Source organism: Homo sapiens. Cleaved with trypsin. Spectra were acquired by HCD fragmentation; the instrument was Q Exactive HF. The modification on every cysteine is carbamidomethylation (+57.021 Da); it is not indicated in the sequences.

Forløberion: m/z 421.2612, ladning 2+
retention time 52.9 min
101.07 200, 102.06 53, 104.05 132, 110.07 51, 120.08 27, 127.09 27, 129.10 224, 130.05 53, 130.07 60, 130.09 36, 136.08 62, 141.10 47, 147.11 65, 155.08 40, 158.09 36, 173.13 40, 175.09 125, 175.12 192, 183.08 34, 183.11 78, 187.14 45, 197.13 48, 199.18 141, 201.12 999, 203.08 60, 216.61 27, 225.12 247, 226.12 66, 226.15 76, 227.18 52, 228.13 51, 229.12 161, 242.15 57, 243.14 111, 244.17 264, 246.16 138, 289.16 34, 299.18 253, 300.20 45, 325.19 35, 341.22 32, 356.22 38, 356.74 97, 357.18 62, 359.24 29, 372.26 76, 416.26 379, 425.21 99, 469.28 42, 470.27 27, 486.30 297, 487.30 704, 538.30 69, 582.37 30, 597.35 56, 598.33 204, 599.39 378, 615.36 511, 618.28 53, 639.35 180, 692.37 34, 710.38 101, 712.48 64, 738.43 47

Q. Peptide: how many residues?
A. Number of residues: 7.

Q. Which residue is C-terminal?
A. Lysine (K)

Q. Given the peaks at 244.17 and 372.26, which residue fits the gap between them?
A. A residue mass of 128.09, that of lysine (K), matches the observed gap of 128.09.

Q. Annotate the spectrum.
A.
102.06 → a1
129.10 → y1-H2O
130.05 → b1
130.09 → y1-NH3
147.11 → y1
225.12 → b2-H2O
226.15 → y2-H2O
243.14 → b2
244.17 → y2
300.20 → y5++
341.22 → int LLN
356.74 → y6++
372.26 → y3
469.28 → y4-NH3
486.30 → y4
582.37 → y5-NH3
599.39 → y5
712.48 → y6

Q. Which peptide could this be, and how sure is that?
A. (ac)-SLLNKPK - 0.99
Probable co-eluting peptide: MATLYSR (2+), giving y1 175.12, b2 203.08, y3 425.21, y4 538.30, y5 639.35, y6 710.38